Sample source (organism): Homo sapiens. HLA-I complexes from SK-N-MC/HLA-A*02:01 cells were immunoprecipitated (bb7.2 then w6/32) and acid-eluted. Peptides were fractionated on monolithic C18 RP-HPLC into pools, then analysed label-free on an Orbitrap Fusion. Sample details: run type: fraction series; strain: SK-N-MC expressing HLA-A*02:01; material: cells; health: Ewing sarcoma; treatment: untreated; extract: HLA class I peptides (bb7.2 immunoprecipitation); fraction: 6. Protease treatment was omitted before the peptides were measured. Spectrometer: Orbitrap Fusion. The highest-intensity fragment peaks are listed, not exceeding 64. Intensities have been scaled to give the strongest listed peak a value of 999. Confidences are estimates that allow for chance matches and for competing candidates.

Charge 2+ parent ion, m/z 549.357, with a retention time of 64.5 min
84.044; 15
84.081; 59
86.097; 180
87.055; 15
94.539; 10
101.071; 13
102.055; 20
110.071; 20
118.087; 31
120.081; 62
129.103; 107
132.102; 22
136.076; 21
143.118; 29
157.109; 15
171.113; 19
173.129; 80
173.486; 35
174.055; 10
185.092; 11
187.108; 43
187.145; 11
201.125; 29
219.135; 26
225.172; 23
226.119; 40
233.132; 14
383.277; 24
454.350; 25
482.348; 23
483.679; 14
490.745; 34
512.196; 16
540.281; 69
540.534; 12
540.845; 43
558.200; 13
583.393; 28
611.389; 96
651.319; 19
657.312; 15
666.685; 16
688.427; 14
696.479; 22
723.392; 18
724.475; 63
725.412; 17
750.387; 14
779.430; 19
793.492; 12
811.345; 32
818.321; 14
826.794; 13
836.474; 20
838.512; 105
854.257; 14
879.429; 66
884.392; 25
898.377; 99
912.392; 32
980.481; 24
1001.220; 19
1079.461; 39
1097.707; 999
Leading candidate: RLLVELNKI (firm)
Modifications: none; Molecular formula: C50H92N14O13; Monoisotopic mass: 1096.6968 Da; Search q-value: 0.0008; Protein match: Phosphatidylinositol 3,4,5-trisphosphate-dependent Rac exchanger 1 protein (PREX1, Q8TCU6); Residues whose order the peaks leave open: R1-L3
Fragment annotation: 1097.707 p, 86.097 imm(L/I), 838.512 b7, 611.389 b5, 724.475 b6, 84.081 imm(K-NH3), 540.845 p-NH3^2, 583.393 a5, 454.350 a4, 383.277 b3, 482.348 b4, 696.479 a6, 132.102 y1, 102.055 imm(E), 84.044 imm(E-H2O), 87.055 imm(N)